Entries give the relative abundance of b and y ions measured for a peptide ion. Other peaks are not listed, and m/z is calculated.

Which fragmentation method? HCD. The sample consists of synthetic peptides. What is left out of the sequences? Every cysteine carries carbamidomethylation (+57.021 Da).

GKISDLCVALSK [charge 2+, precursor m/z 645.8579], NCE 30
147.113 15 y1
186.124 73 b2
234.145 22 y2
299.208 32 b3
347.229 10 y3
386.240 4 b4
418.266 13 y4
472.747 2 b9++
501.267 8 b5
517.334 6 y5
614.351 5 b6
617.347 9 y11++
677.365 16 y6
774.381 3 b7
790.449 16 y7
873.450 6 b8
905.476 22 y8
944.487 11 b9
992.508 100 y9
1057.571 8 b10
1105.592 56 y10

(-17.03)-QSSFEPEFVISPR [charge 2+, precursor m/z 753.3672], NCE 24
272.172 8 y2
286.103 1 b3
359.204 30 y3
433.172 26 b4
472.288 12 y4
472.764 26 y8++
537.285 2 y9++
562.214 16 b5
571.356 15 y5
718.425 7 y6
788.310 4 b7
847.467 2 y7
935.378 6 b8
944.520 100 y8
1034.447 6 b9
1073.563 7 y9
1147.531 2 b10

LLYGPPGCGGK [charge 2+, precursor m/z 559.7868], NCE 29
147.113 20 y1
227.175 43 b2
261.156 5 y3
336.660 47 y7++
365.171 5 y8++
390.239 4 b3
446.703 14 y9++
447.260 5 b4
478.208 3 y5
575.261 22 y6
672.313 64 y7
729.335 77 y8
892.398 100 y9
1005.482 7 y10

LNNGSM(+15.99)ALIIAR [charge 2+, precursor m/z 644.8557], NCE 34
175.119 39 y1
228.134 68 b2
246.156 56 y2
342.177 7 b3
359.240 94 y3
399.199 4 b4
402.244 5 y7++
445.760 2 y8++
472.324 95 y4
531.292 5 y10++
585.408 70 y5
588.314 2 y11++
656.445 100 y6
704.303 3 b7
803.481 36 y7
890.513 29 y8
930.471 2 b9
947.534 50 y9
1043.555 3 b10
1061.577 43 y10
1175.620 6 y11

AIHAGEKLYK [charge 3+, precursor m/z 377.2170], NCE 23
147.113 4 y1
185.128 5 b2
212.134 1 y3++
276.181 2 y4++
310.176 6 y2
322.187 4 b3
354.195 1 b7++
369.213 2 y6++
393.224 1 b4
404.732 11 y7++
410.737 1 b8++
423.260 5 y3
473.261 100 y8++
492.269 2 b9++
529.803 9 y9++
551.355 1 y4
579.289 3 b6
737.419 4 y6
808.456 5 y7

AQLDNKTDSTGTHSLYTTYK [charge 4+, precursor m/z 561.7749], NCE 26
147.113 2 y1
200.103 26 b2
310.176 2 y2
313.187 2 b3
506.759 3 y8++
557.282 3 y9++
585.793 4 y10++
606.295 13 y16+++
636.317 3 y11++
644.638 22 y17+++
645.641 2 b18+++
675.335 2 y5
679.833 8 y12++
682.332 100 y18+++
725.018 4 y19+++
737.346 6 y13++
787.870 9 y14++
851.918 2 y15++
875.451 6 y7

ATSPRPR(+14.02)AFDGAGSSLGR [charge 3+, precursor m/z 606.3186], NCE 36
173.092 14 b2
175.119 21 y1
232.140 5 y2
345.224 2 y3
390.727 9 b7++
426.246 2 b8++
432.257 8 y4
513.278 6 b5
519.289 9 y5
557.294 100 b10++
576.310 27 y6
585.804 3 b11++
647.347 9 y7
649.834 2 b13++
652.839 31 y13++
693.350 10 b14++
704.369 91 y8
736.866 27 b15++
779.416 21 y15++
793.408 8 b16++
819.396 17 y9
821.918 14 b17++
966.464 7 y10
1037.501 5 y11

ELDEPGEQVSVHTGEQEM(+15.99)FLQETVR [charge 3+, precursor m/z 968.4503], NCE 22
243.134 4 b2
358.161 4 b3
487.203 11 b4
632.336 3 y5
745.420 2 y6
860.902 6 y14++
892.489 2 y7
910.436 3 y15++
953.952 17 y16++
997.447 2 b9
1003.486 10 y17++
1006.431 2 b18++
1067.515 10 y18++
1132.037 2 y19++
1160.547 8 y20++
1168.567 2 y9
1200.537 4 b21++
1209.074 100 y21++
1273.595 7 y22++
1331.109 17 y23++

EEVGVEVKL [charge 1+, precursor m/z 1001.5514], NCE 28
259.092 18 b2
260.197 30 y2
358.161 18 b3
359.265 26 y3
415.182 33 b4
488.308 40 y4
514.251 45 b5
587.376 9 y5
643.293 100 b6
644.398 30 y6
742.362 54 b7
743.466 35 y7
870.457 11 b8
872.509 8 y8